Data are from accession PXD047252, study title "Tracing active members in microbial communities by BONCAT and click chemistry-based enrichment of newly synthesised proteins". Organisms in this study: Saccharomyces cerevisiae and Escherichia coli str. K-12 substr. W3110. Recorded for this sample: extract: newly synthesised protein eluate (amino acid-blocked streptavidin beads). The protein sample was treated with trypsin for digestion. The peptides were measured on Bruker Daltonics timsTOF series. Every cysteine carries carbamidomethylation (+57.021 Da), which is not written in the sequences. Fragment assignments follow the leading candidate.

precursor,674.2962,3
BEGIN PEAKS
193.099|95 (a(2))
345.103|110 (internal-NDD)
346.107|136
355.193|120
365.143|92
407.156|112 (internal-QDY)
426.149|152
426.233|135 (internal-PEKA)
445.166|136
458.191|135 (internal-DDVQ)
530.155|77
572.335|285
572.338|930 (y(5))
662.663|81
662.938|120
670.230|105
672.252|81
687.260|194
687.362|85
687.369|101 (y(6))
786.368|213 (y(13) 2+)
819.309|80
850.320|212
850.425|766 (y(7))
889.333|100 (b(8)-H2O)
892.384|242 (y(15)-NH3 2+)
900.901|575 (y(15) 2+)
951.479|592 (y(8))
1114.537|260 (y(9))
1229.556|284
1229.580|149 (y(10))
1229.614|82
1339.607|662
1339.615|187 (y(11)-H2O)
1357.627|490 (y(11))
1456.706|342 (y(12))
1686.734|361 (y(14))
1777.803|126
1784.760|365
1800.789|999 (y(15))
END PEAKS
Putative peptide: GYNDDVQDYTYDPEKAK
Chance of being right: 99%
Elemental formula: C88H125N21O34; Theoretical neutral mass: 2019.8698 Da; Precursor error: -1.5 ppm; Explained intensity: 67%; Protein: Dipeptide-binding protein (dppA, P23847); Location: 344-360; Stretches of unproven order: G1-Y2, P13-K17